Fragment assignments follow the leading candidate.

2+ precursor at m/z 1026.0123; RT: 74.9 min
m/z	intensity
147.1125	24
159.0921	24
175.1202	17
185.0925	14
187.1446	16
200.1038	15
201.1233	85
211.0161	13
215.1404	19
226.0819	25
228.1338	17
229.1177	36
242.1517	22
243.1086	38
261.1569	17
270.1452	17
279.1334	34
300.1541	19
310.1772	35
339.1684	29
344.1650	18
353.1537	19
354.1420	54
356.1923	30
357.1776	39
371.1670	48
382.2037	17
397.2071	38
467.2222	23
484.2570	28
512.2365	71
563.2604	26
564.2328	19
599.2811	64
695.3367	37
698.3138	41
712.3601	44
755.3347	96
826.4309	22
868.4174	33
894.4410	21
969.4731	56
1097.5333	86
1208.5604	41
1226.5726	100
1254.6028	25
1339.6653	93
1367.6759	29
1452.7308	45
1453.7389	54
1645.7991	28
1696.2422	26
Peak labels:
y1 +K: 147.1125
y2 +Y: 310.1772
y3 +S: 397.2071
y4 +D: 512.2365
y5 +W: 698.3138
y6 +G: 755.3347
y7 +L: 868.4174
y8 +T: 969.4731
y10 +GA: 1097.5333
y11 +E: 1226.5726
y12 +I: 1339.6653
y13 +L: 1452.7308
b2 +DI: 229.1177
b3 +Q: 357.1776
b5 +NQ: 599.2811
b6 +L: 712.3601
y11-H2O: 1208.5604
b3-H2O: 339.1684
b6-NH3: 695.3367
a2: 201.1233
int. TL-CO: 187.1446
int. TL: 215.1404
int. IQ: 242.1517
int. QN: 243.1086
int. IEG: 300.1541
int. IQN: 356.1923
int. QNQ: 371.1670
imm W: 159.0921
y13 isotope: 1453.7389
Sequences that fit:
#1 DIQNQLIEGATLGWDSYK (confident)
PTMs: none | Chemical formula: C91H139N23O31 | Intensity explained: 72% | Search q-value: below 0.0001 | Measured neutral mass: 2050.010 Da | Residues the ladder does not order: D1-I2, N4-Q5, G9-A10

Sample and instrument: Enzyme used for proteolysis: trypsin. Fragmentation = HCD.